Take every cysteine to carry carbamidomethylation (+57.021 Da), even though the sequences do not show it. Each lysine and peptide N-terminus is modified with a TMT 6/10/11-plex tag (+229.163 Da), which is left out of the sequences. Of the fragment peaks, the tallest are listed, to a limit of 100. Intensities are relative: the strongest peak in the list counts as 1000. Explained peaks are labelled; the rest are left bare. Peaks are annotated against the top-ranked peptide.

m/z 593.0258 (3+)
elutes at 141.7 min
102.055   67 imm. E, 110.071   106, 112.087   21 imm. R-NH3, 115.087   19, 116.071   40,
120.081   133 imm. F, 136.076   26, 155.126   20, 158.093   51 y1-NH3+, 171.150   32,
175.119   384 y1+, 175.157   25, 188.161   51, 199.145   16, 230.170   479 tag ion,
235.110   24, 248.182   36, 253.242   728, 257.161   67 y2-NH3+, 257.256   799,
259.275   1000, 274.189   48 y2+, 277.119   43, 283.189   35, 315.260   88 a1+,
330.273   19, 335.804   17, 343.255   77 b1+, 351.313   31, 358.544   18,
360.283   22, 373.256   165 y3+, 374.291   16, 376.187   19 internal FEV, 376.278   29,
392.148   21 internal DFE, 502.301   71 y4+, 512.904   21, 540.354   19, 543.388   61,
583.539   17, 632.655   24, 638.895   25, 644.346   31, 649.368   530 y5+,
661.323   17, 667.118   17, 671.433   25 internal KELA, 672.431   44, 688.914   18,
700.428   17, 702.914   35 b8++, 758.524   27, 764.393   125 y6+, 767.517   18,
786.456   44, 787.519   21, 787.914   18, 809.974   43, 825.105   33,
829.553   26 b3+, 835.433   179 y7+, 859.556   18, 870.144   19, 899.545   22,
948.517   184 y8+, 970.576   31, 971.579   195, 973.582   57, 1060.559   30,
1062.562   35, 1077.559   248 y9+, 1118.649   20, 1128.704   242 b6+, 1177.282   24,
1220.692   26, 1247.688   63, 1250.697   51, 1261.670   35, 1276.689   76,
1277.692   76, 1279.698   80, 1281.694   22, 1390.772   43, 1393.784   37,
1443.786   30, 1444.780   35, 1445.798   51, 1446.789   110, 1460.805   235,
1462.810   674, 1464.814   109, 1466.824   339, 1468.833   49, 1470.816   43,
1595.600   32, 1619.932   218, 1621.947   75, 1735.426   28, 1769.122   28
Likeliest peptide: IKELADFEVVR
Assignment confidence: 99%
Mods: only the fixed ones
Molecular formula: C76[13C]8H139N17[15N]2O22
Theoretical neutral mass: 1776.0551 Da
Precursor error: +0.3 ppm
Bond coverage: 10 of 10
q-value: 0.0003
Residues whose order the peaks leave open: none

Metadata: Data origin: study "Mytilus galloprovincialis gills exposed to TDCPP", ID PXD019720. Origin (species): Mytilus galloprovincialis. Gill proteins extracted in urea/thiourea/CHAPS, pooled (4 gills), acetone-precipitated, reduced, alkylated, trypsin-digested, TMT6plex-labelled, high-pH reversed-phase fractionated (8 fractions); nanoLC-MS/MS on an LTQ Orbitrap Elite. Sample details: run type: fraction series; material: gills; mixed conditions: control, solvent control (acetone) and TDCPP 10 µg/L at 7 and 28 days; extract: high pH reversed-phase peptide fraction; fraction: fraction 5. Peptides were produced with trypsin as the protease. The mass spectrometer was LTQ Orbitrap Elite.